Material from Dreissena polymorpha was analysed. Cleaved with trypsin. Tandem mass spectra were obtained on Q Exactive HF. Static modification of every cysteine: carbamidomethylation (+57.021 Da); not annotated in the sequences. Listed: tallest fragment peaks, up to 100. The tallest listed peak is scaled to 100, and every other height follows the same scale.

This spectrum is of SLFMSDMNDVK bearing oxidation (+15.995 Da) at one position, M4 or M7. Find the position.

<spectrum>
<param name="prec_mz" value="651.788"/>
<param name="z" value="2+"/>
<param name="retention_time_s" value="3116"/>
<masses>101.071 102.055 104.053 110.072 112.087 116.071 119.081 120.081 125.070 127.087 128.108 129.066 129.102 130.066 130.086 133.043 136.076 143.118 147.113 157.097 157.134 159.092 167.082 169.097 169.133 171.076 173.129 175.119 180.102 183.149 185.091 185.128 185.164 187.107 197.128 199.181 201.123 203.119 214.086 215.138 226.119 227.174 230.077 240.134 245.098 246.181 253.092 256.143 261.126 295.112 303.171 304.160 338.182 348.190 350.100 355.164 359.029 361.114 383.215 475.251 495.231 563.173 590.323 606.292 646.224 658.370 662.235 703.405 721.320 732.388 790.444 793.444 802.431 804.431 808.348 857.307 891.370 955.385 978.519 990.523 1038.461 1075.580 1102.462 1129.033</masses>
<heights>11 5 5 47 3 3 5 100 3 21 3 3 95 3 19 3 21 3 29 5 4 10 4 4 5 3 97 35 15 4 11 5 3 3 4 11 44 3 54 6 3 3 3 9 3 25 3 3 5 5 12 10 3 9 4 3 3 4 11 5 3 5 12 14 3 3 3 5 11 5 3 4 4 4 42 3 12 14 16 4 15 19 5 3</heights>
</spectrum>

The modification is located at M4, i.e. SLFM[Oxidation]SDMNDVK. For y5 at 606.292, y6 at 721.320 and y7 at 808.348, M4 gives a match and placement on M7 gives none.

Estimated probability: 0.99
What each peak is:
104.053	M immonium
120.081	F immonium
129.102	y1-H2O
130.086	y1-NH3
147.113	y1
173.129	a2
201.123	b2
230.077	int(ND)
246.181	y2
295.112	int(FM[Oxidation])
348.190	b3
350.100	int(M[Oxidation]SD)
475.251	y4
495.231	b4
606.292	y5
721.320	y6
808.348	y7
955.385	y8
1038.461	y9-CH4SO
1102.462	y9